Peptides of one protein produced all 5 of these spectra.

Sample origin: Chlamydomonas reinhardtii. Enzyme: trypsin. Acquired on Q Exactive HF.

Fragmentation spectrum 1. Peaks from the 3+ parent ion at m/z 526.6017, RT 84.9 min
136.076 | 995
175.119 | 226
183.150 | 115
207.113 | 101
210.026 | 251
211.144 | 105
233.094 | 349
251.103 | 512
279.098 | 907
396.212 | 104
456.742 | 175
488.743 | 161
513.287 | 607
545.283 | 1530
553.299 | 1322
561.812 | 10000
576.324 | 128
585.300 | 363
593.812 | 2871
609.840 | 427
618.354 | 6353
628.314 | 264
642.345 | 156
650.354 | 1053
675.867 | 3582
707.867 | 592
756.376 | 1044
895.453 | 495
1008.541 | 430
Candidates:
#1 YDLPLRQM(+15.99)PWSR (confident)
Explained peaks: 136.076 = Imm-Y, 175.119 = y1, 251.103 = a2, 279.098 = b2, 396.212 = y9^3, 456.742 = y7-CH4SO^2, 488.743 = y7^2, 545.283 = y4, 561.812 = y9-CH4SO^2, 585.300 = y9-NH3^2, 593.812 = y9^2, 618.354 = y10-CH4SO^2, 650.354 = y10^2, 675.867 = y11-CH4SO^2, 707.867 = y11^2, 756.376 = y6-CH4SO

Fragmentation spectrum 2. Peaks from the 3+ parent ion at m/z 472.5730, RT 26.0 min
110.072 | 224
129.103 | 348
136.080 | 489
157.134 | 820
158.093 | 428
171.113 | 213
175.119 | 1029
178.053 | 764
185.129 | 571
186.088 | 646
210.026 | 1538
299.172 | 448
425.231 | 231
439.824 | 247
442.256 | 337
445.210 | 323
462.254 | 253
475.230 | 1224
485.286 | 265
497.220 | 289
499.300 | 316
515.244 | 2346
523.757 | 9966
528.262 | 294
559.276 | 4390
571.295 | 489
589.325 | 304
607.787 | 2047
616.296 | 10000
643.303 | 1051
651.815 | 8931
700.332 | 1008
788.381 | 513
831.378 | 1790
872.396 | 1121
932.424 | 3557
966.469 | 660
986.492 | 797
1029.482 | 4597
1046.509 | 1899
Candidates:
#1 LANAPTMEEQRR (confident)
Explained peaks: 157.134 = a2, 158.093 = y1-NH3, 175.119 = y1, 185.129 = b2, 186.088 = internal AN, 299.172 = b3, 442.256 = y3-NH3, 475.230 = y7^2, 515.244 = y8-NH3^2, 523.757 = y8^2, 559.276 = y9^2, 571.295 = y4-NH3, 607.787 = y10-NH3^2, 616.296 = y10^2, 643.303 = y11-NH3^2, 651.815 = y11^2, 700.332 = y5-NH3, 831.378 = y6-NH3, 932.424 = y7-NH3, 1029.482 = y8-NH3, 1046.509 = y8

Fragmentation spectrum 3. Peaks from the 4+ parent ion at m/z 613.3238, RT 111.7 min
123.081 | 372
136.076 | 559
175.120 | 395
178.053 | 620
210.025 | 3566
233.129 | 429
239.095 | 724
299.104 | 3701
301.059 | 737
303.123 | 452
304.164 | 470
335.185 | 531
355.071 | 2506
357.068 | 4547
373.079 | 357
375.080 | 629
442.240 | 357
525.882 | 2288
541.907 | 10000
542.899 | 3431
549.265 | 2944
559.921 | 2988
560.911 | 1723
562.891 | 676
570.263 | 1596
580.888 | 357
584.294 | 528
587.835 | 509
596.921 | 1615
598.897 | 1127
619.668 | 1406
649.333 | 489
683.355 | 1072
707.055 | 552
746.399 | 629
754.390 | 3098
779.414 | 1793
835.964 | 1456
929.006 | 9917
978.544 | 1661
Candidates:
#1 APYYVWIGRLPSVGHALHEER (confident)
Explained peaks: 136.076 = Imm-Y, 175.120 = y1, 304.164 = y2, 570.263 = y4, 619.668 = y16^3, 683.355 = y5, 707.055 = y18^3, 754.390 = y6, 779.414 = y14^2, 835.964 = y15^2, 929.006 = y16^2, 978.544 = y17^2

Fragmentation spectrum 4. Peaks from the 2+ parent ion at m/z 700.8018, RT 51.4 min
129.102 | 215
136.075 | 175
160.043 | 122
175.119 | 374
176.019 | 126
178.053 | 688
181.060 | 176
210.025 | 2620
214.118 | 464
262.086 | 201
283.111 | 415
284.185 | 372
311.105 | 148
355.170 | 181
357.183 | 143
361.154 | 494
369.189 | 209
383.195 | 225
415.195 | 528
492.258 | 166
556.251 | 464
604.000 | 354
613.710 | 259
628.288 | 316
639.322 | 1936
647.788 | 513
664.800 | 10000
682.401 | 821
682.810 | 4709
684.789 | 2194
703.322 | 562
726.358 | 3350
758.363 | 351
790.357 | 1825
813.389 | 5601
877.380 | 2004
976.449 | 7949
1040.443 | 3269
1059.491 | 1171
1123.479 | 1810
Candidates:
#1 VNM(+15.99)YSSFYM(+15.99)AR (confident)
Explained peaks: 136.075 = Imm-Y, 175.119 = y1, 214.118 = b2, 361.154 = b3, 492.258 = y4-CH4SO, 556.251 = y4, 639.322 = y5-CH4SO, 703.322 = y5, 726.358 = y6-CH4SO, 790.357 = y6, 813.389 = y7-CH4SO, 877.380 = y7, 976.449 = y8-CH4SO, 1040.443 = y8, 1123.479 = y9-CH4SO

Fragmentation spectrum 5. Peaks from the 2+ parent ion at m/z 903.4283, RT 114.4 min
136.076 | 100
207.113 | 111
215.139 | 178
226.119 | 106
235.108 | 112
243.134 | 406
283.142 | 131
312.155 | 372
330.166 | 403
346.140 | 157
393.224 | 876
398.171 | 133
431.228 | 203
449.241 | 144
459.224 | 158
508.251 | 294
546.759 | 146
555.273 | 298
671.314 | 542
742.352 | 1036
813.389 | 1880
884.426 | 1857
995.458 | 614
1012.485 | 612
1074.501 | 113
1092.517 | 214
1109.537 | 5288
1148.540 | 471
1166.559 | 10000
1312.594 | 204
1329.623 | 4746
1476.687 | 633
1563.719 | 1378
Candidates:
#1 LESFYGPQAAAYDAFR (confident)
Explained peaks: 136.076 = Imm-Y, 207.113 = internal SF-CO, 215.139 = a2, 226.119 = internal PQ, 235.108 = internal SF, 243.134 = b2, 283.142 = internal GPQ, 312.155 = b3-H2O, 330.166 = b3, 393.224 = y3, 398.171 = internal SFY, 459.224 = b4-H2O, 508.251 = y4, 546.759 = y10-NH3^2, 555.273 = y10^2, 671.314 = y5, 742.352 = y6, 813.389 = y7, 884.426 = y8, 995.458 = y9-NH3, 1012.485 = y9, 1092.517 = y10-NH3, 1109.537 = y10, 1148.540 = y11-H2O, 1166.559 = y11, 1312.594 = y12-NH3, 1329.623 = y12, 1476.687 = y13, 1563.719 = y14

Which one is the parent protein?
Betaine lipid synthase (BTA1, Q6DN05).

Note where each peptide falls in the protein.
LESFYGPQAAAYDAFR (51-66), YDLPLRQMPWSR (203-214), APYYVWIGRLPSVGHALHEER (261-281), LANAPTMEEQRR (437-448), VNMYSSFYMAR (648-658).

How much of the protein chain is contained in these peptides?
They cover 72 of 666 residues (11%).